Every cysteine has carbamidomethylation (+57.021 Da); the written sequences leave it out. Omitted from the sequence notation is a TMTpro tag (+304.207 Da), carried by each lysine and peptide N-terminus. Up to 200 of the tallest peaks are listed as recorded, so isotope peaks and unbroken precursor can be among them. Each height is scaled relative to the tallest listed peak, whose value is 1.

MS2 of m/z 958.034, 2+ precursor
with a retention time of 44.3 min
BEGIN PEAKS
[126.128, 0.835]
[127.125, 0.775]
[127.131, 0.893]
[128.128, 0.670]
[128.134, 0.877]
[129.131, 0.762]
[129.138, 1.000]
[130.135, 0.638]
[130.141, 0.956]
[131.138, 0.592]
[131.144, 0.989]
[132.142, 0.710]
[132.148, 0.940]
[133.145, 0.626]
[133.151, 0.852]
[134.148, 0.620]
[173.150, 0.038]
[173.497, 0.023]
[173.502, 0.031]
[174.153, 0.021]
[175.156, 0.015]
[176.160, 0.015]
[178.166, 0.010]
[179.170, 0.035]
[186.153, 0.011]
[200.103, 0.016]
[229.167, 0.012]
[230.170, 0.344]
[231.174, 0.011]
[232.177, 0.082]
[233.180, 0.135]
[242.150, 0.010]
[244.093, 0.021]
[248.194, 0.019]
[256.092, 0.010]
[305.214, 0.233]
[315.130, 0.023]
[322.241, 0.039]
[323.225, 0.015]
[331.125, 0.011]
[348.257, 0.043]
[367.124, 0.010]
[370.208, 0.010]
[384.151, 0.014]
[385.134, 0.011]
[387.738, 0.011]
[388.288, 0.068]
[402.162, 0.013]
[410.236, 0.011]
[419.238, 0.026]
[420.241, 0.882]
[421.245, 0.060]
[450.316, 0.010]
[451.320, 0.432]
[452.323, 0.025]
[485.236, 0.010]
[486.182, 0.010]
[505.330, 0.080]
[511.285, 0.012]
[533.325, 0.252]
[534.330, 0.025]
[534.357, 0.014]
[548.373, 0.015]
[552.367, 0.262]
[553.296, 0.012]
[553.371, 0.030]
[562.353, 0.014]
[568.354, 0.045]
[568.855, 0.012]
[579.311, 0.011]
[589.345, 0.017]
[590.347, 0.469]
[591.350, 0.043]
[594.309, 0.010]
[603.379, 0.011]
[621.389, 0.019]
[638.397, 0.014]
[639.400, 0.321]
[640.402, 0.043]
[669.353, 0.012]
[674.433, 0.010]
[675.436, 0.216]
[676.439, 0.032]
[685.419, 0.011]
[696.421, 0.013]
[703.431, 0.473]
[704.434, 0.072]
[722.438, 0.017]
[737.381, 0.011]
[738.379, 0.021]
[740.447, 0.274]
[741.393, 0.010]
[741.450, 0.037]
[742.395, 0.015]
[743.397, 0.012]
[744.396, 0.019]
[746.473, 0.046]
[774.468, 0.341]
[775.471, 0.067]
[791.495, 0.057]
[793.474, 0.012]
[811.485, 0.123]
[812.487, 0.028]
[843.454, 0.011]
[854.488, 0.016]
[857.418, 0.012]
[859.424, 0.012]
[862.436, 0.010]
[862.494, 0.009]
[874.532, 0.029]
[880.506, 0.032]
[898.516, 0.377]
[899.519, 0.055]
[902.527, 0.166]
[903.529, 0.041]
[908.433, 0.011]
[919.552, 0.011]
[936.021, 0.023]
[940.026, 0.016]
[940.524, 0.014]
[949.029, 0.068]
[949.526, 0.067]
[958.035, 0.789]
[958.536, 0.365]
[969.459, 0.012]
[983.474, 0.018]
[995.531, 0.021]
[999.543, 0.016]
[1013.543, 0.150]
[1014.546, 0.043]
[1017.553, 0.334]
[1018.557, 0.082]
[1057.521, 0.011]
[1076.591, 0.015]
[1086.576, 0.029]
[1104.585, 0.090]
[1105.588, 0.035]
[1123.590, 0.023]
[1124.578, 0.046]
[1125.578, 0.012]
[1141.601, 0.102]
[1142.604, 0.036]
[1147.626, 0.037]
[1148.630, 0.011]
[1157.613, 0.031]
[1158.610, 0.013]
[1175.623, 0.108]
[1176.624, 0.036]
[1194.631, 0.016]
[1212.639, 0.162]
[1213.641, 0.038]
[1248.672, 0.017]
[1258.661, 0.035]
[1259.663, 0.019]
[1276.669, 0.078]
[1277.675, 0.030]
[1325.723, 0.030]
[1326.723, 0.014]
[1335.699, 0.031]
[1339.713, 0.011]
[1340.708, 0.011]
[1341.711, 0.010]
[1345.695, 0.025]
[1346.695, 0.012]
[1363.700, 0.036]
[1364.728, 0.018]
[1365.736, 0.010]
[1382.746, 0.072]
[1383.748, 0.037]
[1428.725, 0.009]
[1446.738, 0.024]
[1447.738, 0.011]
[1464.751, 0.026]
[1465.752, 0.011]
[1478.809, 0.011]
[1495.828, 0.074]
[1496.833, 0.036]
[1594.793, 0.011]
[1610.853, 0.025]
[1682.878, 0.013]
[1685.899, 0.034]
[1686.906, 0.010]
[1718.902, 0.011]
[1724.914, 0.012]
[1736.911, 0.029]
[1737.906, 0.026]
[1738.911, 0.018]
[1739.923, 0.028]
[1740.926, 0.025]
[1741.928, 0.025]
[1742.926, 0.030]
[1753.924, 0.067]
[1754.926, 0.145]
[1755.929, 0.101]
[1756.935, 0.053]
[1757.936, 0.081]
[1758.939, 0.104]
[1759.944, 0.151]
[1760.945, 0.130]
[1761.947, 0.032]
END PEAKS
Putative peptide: DLGLAQDSATSTK
Confidence: very high
Chemical formula: C69[13C]14H141N17[15N]4O29; Matched intensity: 89%; Backbone bonds with an ion: 12 of 12; Protein match: 3-hydroxyisobutyrate dehydrogenase, mitochondrial (Hibadh, P29266)
What each peak is:
451.32: y1 +K
552.37: y2 +T
639.40: y3 +S
740.45: y4 +T
811.49: y5 +A
898.52: y6 +S
1013.54: y7 +D
1141.60: y8 +Q
1212.64: y9 +A
1325.72: y10 +L
1382.75: y11 +G
1495.83: y12 +L
420.24: b1 +D
533.33: b2 +L
590.35: b3 +G
703.43: b4 +L
774.47: b5 +A
902.53: b6 +Q
1017.55: b7 +D
1104.59: b8 +S
1175.62: b9 +A
1276.67: b10 +T
1363.70: b11 +S
1464.75: b12 +T
534.36: y2-H2O
621.39: y3-H2O
722.44: y4-H2O
793.47: y5-H2O
880.51: y6-H2O
995.53: y7-H2O
1123.59: y8-H2O
1124.58: y8-NH3
1194.63: y9-H2O
1364.73: y11-H2O
1478.81: y12-NH3
685.42: b4-H2O
999.54: b7-H2O
1086.58: b8-H2O
1157.61: b9-H2O
1258.66: b10-H2O
1345.70: b11-H2O
1446.74: b12-H2O
505.33: a2
562.35: a3
675.44: a4
746.47: a5
874.53: a6
1076.59: a8
1147.63: a9
1248.67: a10
1335.70: a11
949.03: prec-H2O(2+)
958.04: prec(2+)
200.10: internal-AQ
242.15: internal-GLA
244.09: internal-QD
315.13: internal-AQD
331.13: internal-QDS
370.21: internal-GLAQ
402.16: internal-AQDS
305.21: tag ion
126.13: tag reporter
127.13: tag reporter
127.13: tag reporter
128.13: tag reporter
128.13: tag reporter
129.13: tag reporter
129.14: tag reporter
130.14: tag reporter
130.14: tag reporter
131.14: tag reporter
131.14: tag reporter
132.14: tag reporter
132.15: tag reporter
133.15: tag reporter
133.15: tag reporter
134.15: tag reporter
421.25: b1+i
452.32: y1+i
534.33: b2+i
553.37: y2+i
591.35: b3+i
640.40: y3+i
676.44: a4+i
704.43: b4+i
741.45: y4+i
775.47: b5+i
812.49: y5+i
899.52: y6+i
903.53: b6+i
949.53: prec-H2O(2+)+i
958.54: prec(2+)+i
1014.55: y7+i
1018.56: b7+i
1105.59: b8+i
1125.58: y8-NH3+i
1142.60: y8+i
1148.63: a9+i
1158.61: b9-H2O+i
1176.62: b9+i
1213.64: y9+i
1259.66: b10-H2O+i
1277.68: b10+i
1326.72: y10+i
1346.70: b11-H2O+i
1365.74: y11-H2O+i
1383.75: y11+i
1447.74: b12-H2O+i
1465.75: b12+i
1496.83: y12+i

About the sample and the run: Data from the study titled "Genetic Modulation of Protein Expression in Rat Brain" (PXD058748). Taxon: Rattus norvegicus. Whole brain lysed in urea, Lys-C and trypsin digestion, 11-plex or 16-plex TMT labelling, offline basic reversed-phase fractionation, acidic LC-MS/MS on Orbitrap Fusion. The sample: material: whole brain. The peptides come from proteins digested with trypsin. Instrument = Orbitrap Fusion; fragmentation = HCD.